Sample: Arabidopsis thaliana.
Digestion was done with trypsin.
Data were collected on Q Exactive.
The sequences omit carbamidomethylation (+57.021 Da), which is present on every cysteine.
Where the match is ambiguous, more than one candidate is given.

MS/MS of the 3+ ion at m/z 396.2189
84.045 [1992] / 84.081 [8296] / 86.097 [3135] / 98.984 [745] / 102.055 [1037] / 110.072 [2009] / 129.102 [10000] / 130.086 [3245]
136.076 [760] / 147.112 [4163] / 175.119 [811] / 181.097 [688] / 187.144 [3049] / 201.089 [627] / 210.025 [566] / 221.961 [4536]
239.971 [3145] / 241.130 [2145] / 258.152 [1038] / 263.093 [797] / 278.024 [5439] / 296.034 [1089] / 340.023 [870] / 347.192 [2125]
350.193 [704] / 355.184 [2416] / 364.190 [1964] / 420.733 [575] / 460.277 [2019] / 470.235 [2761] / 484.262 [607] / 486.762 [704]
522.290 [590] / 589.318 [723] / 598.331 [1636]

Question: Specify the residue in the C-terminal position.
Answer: It is lysine (K).

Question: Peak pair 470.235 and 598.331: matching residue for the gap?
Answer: The interval measures 128.096 and matches lysine (K), residue mass 128.095.

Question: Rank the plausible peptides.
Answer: TRPDKELAEK
Posterior probability: 99%

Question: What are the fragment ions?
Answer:
imm E-H2O: 84.045
imm K-NH3: 84.081
imm L/I: 86.097
imm E: 102.055
y1-H2O: 129.102
y1-NH3: 130.086
y1: 147.112
b2-NH3: 241.130
y3: 347.192
b6-H2O++: 355.184
b6++: 364.190
b7++: 420.733
y4: 460.277
b4: 470.235
y5: 589.318
b5: 598.331

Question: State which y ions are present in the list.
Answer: y1, y3, y4 and y5.

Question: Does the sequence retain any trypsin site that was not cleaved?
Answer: The peptide has 1, after K5.

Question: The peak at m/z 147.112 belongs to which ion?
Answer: Peak m/z 147.112 -> y1: the last residue (K), charge 1+.